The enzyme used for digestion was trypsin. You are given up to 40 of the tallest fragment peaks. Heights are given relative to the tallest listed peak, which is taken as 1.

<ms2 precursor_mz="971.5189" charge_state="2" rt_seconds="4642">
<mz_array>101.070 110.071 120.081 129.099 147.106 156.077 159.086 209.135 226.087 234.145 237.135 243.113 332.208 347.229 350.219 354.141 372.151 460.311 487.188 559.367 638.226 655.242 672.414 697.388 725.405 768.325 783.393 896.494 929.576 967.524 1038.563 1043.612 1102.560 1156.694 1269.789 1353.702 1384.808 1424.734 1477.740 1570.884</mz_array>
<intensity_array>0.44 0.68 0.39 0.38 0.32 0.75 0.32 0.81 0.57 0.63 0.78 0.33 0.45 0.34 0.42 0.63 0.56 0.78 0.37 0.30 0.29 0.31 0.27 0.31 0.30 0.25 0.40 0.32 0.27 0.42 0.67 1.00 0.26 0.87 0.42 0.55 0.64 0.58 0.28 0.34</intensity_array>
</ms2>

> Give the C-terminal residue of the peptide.
Lysine, i.e. K.

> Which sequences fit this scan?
{"ENQWDLLNEQLVLLSK": "secure, 99%"}

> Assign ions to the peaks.
Q immonium (101.070), y2 (234.145), y3 (347.229), b3-H2O (354.141), b3 (372.151), y4 (460.311), b5-H2O (655.242), b6-H2O (768.325), y9 (1043.612), y10 (1156.694), y11 (1269.789), y12 (1384.808), y13 (1570.884)

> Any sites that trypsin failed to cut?
Missed sites: 0.

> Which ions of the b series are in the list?
b3.

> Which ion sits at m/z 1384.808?
Peak at m/z 1384.808, assigned y12: the last 12 residues (DLLNEQLVLLSK), charge 1+.